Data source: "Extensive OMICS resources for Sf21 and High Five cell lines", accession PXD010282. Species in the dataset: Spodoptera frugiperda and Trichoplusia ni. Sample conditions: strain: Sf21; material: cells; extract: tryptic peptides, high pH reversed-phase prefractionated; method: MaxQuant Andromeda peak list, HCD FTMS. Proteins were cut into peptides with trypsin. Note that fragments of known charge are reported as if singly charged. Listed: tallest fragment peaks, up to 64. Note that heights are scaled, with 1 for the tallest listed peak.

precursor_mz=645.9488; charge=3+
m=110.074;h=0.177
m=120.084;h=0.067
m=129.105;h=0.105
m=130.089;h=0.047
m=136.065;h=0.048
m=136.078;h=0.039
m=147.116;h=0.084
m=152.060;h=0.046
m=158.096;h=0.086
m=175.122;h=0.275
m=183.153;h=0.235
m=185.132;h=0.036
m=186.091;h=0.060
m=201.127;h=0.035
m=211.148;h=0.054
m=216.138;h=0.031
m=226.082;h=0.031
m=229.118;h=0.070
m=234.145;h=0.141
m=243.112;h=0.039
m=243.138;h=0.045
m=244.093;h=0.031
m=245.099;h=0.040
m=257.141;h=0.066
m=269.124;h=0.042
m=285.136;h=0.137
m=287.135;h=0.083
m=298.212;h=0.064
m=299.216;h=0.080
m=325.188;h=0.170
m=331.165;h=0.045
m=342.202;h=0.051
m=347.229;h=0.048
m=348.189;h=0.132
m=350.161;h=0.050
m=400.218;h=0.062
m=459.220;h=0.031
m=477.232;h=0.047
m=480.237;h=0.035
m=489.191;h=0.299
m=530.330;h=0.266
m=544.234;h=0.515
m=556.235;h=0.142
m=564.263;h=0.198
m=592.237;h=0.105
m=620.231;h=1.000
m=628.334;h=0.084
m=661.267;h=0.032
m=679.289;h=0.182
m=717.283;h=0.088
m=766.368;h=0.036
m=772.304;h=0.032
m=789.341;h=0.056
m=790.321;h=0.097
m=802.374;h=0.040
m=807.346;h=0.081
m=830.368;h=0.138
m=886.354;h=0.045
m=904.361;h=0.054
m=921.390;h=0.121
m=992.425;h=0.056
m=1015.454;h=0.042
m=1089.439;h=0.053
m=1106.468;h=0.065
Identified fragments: 147.116 (y1), 234.145 (y2), 348.189 (y3), 477.232 (y4), 564.263 (y5), 679.289 (y6), 807.346 (y7), 921.390 (y8), 992.425 (y9), 1106.468 (y10), 285.136 (b2), 489.191 (b4), 245.099 (b4^2), 620.231 (b5), 717.283 (b6), 830.368 (b7), 1015.454 (b9), 216.138 (y2-H2O), 331.165 (y3-NH3), 459.220 (y4-H2O), 789.341 (y7-H2O), 790.321 (y7-NH3), 904.361 (y8-NH3), 1089.439 (y10-NH3), 556.235 (b5-CH4SO), 766.368 (b7-CH4SO), 886.354 (b16-H2O^2), 257.141 (a2), 592.237 (a5), 802.374 (a7), 244.093 (internal QD), 325.188 (internal PIN), 110.074 (Imm-H), 120.084 (Imm-F)
Hits: {"HFM[+15.9949]GMPINANQDSENSK": "confident, 98%"}
PTMs: oxidation on M3
Calculated monoisotopic mass: 1934.8251 Da
Error: -0.3 ppm
Share of listed intensity explained: 60%
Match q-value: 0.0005
Protein match: Acyl-coenzyme A diphosphatase FITM2-like (LOC118272488, A0A9R0EMF7)
Neutral mass: 1934.825 Da
Residues the ladder does not order: H1-F2, M3-G4